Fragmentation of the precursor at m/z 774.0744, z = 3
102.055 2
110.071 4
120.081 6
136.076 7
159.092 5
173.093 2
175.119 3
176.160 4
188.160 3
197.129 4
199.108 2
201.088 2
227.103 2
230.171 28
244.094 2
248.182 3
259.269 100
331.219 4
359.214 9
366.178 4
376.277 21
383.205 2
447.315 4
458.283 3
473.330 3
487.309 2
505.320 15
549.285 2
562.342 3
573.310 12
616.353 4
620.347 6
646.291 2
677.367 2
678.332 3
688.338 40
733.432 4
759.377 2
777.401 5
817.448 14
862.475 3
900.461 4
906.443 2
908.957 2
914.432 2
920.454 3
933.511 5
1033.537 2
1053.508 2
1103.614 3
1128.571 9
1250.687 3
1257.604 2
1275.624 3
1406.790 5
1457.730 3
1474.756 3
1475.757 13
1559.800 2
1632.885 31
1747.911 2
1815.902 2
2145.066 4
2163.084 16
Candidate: (+229.16)-EVDDPERFGIAEIDEK(+229.16)
Confidence: almost certain, 99%
Modified residues: a TMT 6/10/11-plex tag on the N-terminus and a TMT 6/10/11-plex tag on K16 | Chemical formula: C96[13C]8H164N22[15N]2O35 | Calculated monoisotopic mass: 2319.2000 Da | Error: +0.6 ppm | Intensity explained: 46% | Bond coverage: 13 of 15 | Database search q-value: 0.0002 | From protein: Glucose-1-phosphate thymidylyltransferase (rmlA, P39629) | Position in protein: 135-150 | Stretches of unproven order: P5-E6, G9-I10
Fragment matches:
m/z 102.06: E immonium
m/z 120.08: F immonium
m/z 230.17: intact tag
m/z 331.22: a1
m/z 359.21: b1
m/z 376.28: y1
m/z 383.21: int(PER)
m/z 458.28: b2
m/z 487.31: y2-H2O
m/z 505.32: y2
m/z 573.31: b3
m/z 620.35: y3
m/z 688.34: b4
m/z 733.43: y4
m/z 862.48: y5
m/z 914.43: b6
m/z 933.51: y6
m/z 1053.51: b7-NH3
m/z 1103.61: y8
m/z 1250.69: y9
m/z 1257.60: b9-NH3
m/z 1406.79: y10
m/z 1632.89: y12
m/z 1747.91: y13
m/z 1815.90: b14

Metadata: Material from Bacillus subtilis PY79 was analysed. Recorded for this sample: strain: PY79; material: mature spores; extract: high pH reversed-phase peptide fraction; fraction: 1. Digestion: trypsin. The measurements were made on Orbitrap Fusion.